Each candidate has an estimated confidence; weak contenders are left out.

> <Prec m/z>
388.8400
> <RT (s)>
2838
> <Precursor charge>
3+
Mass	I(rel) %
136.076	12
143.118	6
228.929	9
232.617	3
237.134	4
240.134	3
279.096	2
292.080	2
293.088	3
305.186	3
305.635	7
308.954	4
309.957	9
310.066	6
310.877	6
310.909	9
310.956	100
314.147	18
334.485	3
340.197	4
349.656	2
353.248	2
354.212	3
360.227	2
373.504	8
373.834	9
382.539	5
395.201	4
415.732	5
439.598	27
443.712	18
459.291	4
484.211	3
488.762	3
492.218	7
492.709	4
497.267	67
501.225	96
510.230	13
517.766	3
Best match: YDRGYDRGY, probability 99%
Chemical formula: C51H69N15O17
Precursor error: -1.2 ppm
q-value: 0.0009
Residues whose order the peaks leave open: R3-G4, R7-Y9
Labelled peaks: 501.225 is y8++ | 443.712 is y7++ | 510.230 is y4 | 136.076 is imm(Y) | 492.218 is b4 | 492.709 is y8-NH3++ | 395.201 is y3 | 334.485 is y8+++ | 279.096 is b2

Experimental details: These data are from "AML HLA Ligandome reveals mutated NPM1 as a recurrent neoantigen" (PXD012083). The analysed material came from Homo sapiens. Sample conditions: material: peripheral blood mononuclear cells; clinical group: acute myeloid leukemia; extract: HLA-bound peptides (immunoprecipitation). No protease digestion was performed before the peptides were measured. The peptide ions were fragmented by CID.